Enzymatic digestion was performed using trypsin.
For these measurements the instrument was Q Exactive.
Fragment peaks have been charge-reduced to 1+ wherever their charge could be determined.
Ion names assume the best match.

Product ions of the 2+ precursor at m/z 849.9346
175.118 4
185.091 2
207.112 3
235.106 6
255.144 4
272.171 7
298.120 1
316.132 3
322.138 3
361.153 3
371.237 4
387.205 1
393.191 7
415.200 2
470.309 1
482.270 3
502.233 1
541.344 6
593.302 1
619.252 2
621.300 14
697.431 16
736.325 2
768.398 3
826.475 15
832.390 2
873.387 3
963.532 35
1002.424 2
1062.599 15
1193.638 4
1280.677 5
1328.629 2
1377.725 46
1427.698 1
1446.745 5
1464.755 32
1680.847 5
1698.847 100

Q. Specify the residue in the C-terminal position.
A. Arginine (R)

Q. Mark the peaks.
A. y1 175.118 | y2 272.171 | y3 371.237 | y4 470.309 | y5 541.344 | y7 697.431 | y8 826.475 | y9 963.532 | y9++ 482.270 | y10 1062.599 | y11 1193.638 | y12 1280.677 | y13 1377.725 | y14 1464.755 | y15++ 768.398 | b2 235.106 | b3 322.138 | b7 736.325 | b8 873.387 | b9 1002.424 | b13 1328.629 | b14 1427.698 | y2-NH3 255.144 | y14-H2O 1446.745 | b6-H2O 619.252 | a2 207.112 | prec 1698.847 | internal SP 185.091 | internal PSM-H2O 298.120 | internal PSM 316.132 | internal PSMV 415.200

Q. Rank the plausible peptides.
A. YASPSMVHEGVAVVPR (99%)

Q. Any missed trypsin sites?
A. No site was missed.

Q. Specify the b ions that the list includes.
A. b2, b3, b7, b8, b9, b13 and b14.

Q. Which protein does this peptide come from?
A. Serine/threonine-protein kinase/endoribonuclease IRE1 (ERN1, O75460), residues 294 to 309.

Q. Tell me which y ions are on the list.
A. y1, y2, y3, y4, y5, y7, y8, y9, y10, y11, y12, y13, y14 and y15.